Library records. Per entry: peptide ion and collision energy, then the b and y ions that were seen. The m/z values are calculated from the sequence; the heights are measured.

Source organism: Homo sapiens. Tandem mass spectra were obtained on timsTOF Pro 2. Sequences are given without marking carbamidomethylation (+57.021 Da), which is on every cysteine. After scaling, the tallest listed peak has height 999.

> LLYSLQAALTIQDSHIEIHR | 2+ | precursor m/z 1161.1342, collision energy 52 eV
390.239 : 549 b3
554.305 : 166 y4
789.451 : 999 b7
804.448 : 500 y6
860.488 : 450 b8
891.480 : 849 y7
1006.506 : 749 y8
1074.619 : 416 b10
1134.565 : 450 y9
1348.697 : 616 y11
1461.781 : 666 y12
1532.818 : 616 y13
1603.855 : 466 y14

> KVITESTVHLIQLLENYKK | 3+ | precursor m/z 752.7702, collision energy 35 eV
275.208 : 356 y2
341.255 : 297 b3
498.280 : 722 b9^2
552.314 : 475 y4
554.822 : 950 b10^2
611.364 : 99 b11^2
631.379 : 495 y10^2
658.377 : 257 b6
675.393 : 999 b12^2
681.357 : 386 y5
699.909 : 237 y11^2
731.935 : 218 b13^2
749.443 : 267 y12^2
788.477 : 218 b14^2
794.441 : 267 y6
799.967 : 396 y13^2
843.483 : 99 y14^2
907.525 : 99 y7
910.020 : 504 b16^2
958.528 : 218 y16^2
995.552 : 346 b9
1015.070 : 742 y17^2
1035.583 : 119 y8
1064.604 : 247 y18^2
1148.667 : 415 y9
1261.751 : 129 y10
1398.810 : 930 y11

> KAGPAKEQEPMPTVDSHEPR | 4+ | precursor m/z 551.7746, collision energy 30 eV
201.111 : 230 y3^2
257.161 : 503 b3
272.172 : 999 y2
313.156 : 539 y5^2
370.670 : 625 y6^2
401.214 : 381 y3
420.204 : 496 y7^2
425.251 : 618 b5
470.248 : 288 b9^2
470.728 : 266 y8^2
518.775 : 79 b10^2
519.254 : 690 y9^2
538.273 : 402 y4
553.346 : 194 b6
584.295 : 446 b11^2
584.774 : 251 y10^2
625.305 : 474 y5
633.301 : 79 y11^2
682.388 : 316 b7
683.345 : 295 b13^2
740.332 : 690 y6
810.447 : 338 b8
839.401 : 726 y7
939.489 : 288 b9
940.448 : 216 y8
1037.501 : 367 y9
1038.494 : 798 y19^2
1167.583 : 72 b11
1265.594 : 316 y11

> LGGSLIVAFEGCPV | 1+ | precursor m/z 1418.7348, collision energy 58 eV
375.170 : 96 y3
428.250 : 274 b5
432.191 : 178 y4
541.334 : 110 b6
561.234 : 50 y5
640.403 : 506 b7
708.302 : 671 y6
711.440 : 392 b8
779.339 : 433 y7
858.508 : 278 b9
878.408 : 488 y8
987.551 : 433 b10
991.492 : 50 y9
1044.572 : 292 b11
1104.576 : 119 y10
1191.608 : 55 y11
1204.603 : 999 b12
1248.629 : 141 y12
1301.656 : 50 b13
1305.651 : 105 y13

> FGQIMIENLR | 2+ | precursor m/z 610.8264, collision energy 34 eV
333.156 : 754 b3
402.246 : 804 y3
446.240 : 296 b4
531.289 : 999 y4
577.280 : 466 b5
644.373 : 584 y5
775.413 : 500 y6
888.497 : 195 y7
1016.556 : 220 y8
1073.577 : 406 y9

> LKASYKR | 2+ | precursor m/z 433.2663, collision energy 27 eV
303.214 : 43 y2
313.223 : 29 b3
466.277 : 42 y3
553.309 : 341 y4
563.319 : 46 b5
624.346 : 999 y5
752.441 : 78 y6

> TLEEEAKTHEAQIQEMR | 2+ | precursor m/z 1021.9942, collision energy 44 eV
306.159 : 244 y2
473.224 : 244 b4
563.261 : 821 y4
673.304 : 955 b6
676.345 : 555 y5
801.399 : 977 b7
804.403 : 511 y6
875.440 : 533 y7
902.447 : 488 b8
1004.483 : 688 y8
1141.542 : 999 y9
1242.590 : 599 y10
1367.644 : 599 b12
1699.807 : 222 y14